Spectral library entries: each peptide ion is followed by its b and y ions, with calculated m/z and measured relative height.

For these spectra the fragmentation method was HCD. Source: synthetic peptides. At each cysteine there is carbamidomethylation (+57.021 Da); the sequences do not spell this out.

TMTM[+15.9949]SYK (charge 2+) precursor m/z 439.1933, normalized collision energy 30
147.113:54% (y1)
233.095:78% (b2)
310.176:30% (y2)
397.208:45% (y3)
481.179:3% (b4)
544.244:10% (y4)
645.291:100% (y5)
776.332:36% (y6)

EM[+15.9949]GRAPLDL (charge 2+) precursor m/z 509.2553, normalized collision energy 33
132.102:90% (y1)
247.129:100% (y2)
277.085:7% (b2)
281.126:5% (b5²⁺)
329.652:5% (b6²⁺)
386.195:2% (b7²⁺)
443.708:2% (b8²⁺)
444.734:1% (y8²⁺)
457.266:11% (y4)
490.208:11% (b4)
528.303:5% (y5)
561.245:27% (b5)
658.298:2% (b6)
684.404:3% (y6)
741.425:70% (y7)
771.382:43% (b7)
886.409:44% (b8)
888.461:5% (y8)

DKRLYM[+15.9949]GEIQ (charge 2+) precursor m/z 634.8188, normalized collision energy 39
147.076:100% (y1)
244.129:5% (b2)
260.160:25% (y2)
400.230:14% (b3)
412.210:4% (b6²⁺)
440.721:5% (b7²⁺)
505.242:15% (b8²⁺)
513.314:6% (b4)
561.784:1% (b9²⁺)
676.378:11% (b5)
823.413:7% (b6)
880.435:7% (b7)
1009.477:41% (b8)
1122.561:3% (b9)

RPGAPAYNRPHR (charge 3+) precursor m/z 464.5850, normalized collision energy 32
175.119:91% (y1)
240.140:10% (b5²⁺)
382.220:20% (b4)
409.231:40% (y3)
492.262:15% (b9²⁺)
505.768:14% (y8²⁺)
540.789:8% (b10²⁺)
550.310:34% (b6)
569.797:17% (y10²⁺)
609.318:69% (b11²⁺)
618.323:100% (y11²⁺)
713.373:14% (b7)
827.416:6% (b8)

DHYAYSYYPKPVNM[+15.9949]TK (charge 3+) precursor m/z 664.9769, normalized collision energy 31
147.113:6% (y1)
248.160:7% (y2)
253.093:100% (b2)
353.184:4% (y6²⁺)
395.196:1% (y3)
416.156:33% (b3)
417.231:4% (y7²⁺)
465.758:12% (y8²⁺)
487.194:17% (b4)
509.239:8% (y4)
547.289:6% (y9²⁺)
608.307:4% (y5)
628.821:1% (y10²⁺)
650.257:16% (b5)
672.337:8% (y11²⁺)
705.360:75% (y6)
737.289:16% (b6)
753.869:10% (y12²⁺)
789.387:18% (y13²⁺)
833.455:5% (y7)
870.919:27% (y14²⁺)
900.352:15% (b7)
930.508:43% (y8)
1063.416:13% (b8)
1093.571:8% (y9)
1256.634:2% (y10)
1343.666:2% (y11)

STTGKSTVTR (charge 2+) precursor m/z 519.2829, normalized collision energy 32
175.119:37% (y1)
189.087:31% (b2)
374.719:20% (y7²⁺)
425.243:100% (y8²⁺)
475.767:34% (y9²⁺)
476.283:22% (y4)
563.315:83% (y5)
691.410:22% (y6)
748.431:64% (y7)
849.479:67% (y8)

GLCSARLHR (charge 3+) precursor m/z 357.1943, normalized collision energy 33
171.113:9% (b2)
175.119:73% (y1)
312.178:14% (y2)
326.704:6% (y5²⁺)
370.220:29% (y6²⁺)
425.262:16% (y3)
450.235:100% (y7²⁺)
506.777:2% (y8²⁺)

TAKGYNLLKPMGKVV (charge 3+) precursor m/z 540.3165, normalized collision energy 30
118.086:22% (y1)
173.092:17% (b2)
217.155:37% (y2)
315.686:35% (y6²⁺)
374.703:15% (b7²⁺)
379.733:15% (y7²⁺)
402.271:6% (y4)
533.312:8% (y5)
630.364:94% (y6)
631.370:31% (y11²⁺)
635.315:26% (b6)
659.881:30% (y12²⁺)
701.897:100% (b13²⁺)
723.929:46% (y13²⁺)
748.399:35% (b7)
751.432:19% (b14²⁺)
758.459:25% (y7)
759.447:10% (y14²⁺)
861.483:49% (b8)
989.578:7% (b9)

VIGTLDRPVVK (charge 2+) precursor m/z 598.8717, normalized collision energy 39
147.113:15% (y1)
213.160:11% (b2)
246.181:4% (y2)
270.181:6% (b3)
442.302:9% (y4)
492.795:3% (y9²⁺)
549.338:3% (y10²⁺)
598.404:15% (y5)
713.430:8% (y6)
755.441:2% (b7)
826.515:12% (y7)
852.494:2% (b8)
927.562:8% (y8)
951.562:7% (b9)
984.584:100% (y9)
1097.668:14% (y10)

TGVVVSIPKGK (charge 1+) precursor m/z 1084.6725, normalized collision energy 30
147.113:1% (y1)
204.134:8% (y2)
258.145:10% (b3)
332.229:4% (y3)
357.213:15% (b4)
429.282:100% (y4)
456.282:8% (b5)
542.366:8% (y5)
543.314:8% (b6)
629.398:12% (y6)
656.398:2% (b7)
728.466:5% (y7)
827.535:2% (y8)
938.567:2% (b10)

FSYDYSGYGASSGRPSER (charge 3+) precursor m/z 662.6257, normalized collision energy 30
175.119:12% (y1)
235.108:28% (b2)
394.704:1% (y7²⁺)
398.171:2% (b3)
438.220:2% (y8²⁺)
473.739:2% (y9²⁺)
488.246:7% (y4)
502.249:17% (y10²⁺)
513.198:11% (b4)
583.781:11% (y11²⁺)
612.292:52% (y12²⁺)
655.808:100% (y13²⁺)
737.339:91% (y14²⁺)
794.853:80% (y15²⁺)
876.385:71% (y16²⁺)
919.901:43% (y17²⁺)